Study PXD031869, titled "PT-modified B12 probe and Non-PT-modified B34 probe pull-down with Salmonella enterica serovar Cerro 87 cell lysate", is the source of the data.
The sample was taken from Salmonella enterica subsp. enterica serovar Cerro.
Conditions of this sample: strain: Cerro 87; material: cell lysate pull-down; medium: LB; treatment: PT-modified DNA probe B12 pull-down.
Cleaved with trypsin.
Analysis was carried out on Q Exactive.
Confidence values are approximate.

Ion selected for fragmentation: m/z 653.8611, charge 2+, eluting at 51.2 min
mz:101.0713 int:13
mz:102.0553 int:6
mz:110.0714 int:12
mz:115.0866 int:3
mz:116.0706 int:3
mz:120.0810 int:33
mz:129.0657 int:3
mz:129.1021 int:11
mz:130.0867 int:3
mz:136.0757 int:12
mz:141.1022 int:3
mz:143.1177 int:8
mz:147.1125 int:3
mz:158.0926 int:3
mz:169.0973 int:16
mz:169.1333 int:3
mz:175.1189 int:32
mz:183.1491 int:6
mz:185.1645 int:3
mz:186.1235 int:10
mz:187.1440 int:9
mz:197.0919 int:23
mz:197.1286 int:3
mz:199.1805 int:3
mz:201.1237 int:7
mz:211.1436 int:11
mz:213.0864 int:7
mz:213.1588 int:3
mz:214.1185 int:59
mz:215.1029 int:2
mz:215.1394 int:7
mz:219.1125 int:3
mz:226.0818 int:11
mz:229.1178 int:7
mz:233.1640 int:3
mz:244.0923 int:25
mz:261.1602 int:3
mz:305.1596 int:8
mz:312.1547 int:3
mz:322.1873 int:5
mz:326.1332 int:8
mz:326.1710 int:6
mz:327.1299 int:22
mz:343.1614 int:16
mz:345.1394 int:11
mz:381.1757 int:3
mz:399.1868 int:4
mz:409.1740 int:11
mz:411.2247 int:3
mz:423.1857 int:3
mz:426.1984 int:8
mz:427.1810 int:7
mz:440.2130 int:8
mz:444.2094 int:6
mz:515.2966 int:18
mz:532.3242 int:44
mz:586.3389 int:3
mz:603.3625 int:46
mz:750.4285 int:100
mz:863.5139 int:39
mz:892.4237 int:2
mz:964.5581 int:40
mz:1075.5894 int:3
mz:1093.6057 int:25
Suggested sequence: VNETLFAPLFR
Match confidence: 99%
Chemical formula: C62H95N15O16; Calculated monoisotopic mass: 1305.7081 Da; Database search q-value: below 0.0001; Order not fixed by the main ion series: V1-N2, P8-L9
Annotation: 102.0553 -> Imm-E | 120.0810 -> Imm-F | 141.1022 -> AP-CO internal | 158.0926 -> y1-NH3 | 169.0973 -> AP internal | 175.1189 -> y1 | 183.1491 -> PL-CO internal | 186.1235 -> a2 | 187.1440 -> TL-CO internal | 197.0919 -> b2-NH3 | 197.1286 -> TL-H2O internal | 211.1436 -> PL internal | 214.1185 -> b2 | 215.1394 -> TL internal | 219.1125 -> FA internal | 226.0818 -> NE-H2O internal | 233.1640 -> LF-CO internal | 244.0923 -> NE internal | 261.1602 -> LF internal | 305.1596 -> y2-NH3 | 322.1873 -> y2 | 326.1332 -> b3-NH3 | 327.1299 -> NET-H2O internal | 343.1614 -> b3 | 345.1394 -> NET internal | 426.1984 -> b4-H2O | 427.1810 -> b4-NH3 | 444.2094 -> b4 | 515.2966 -> y4-NH3 | 532.3242 -> y4 | 586.3389 -> y5-NH3 | 603.3625 -> y5 | 750.4285 -> y6 | 863.5139 -> y7 | 964.5581 -> y8 | 1075.5894 -> y9-H2O | 1093.6057 -> y9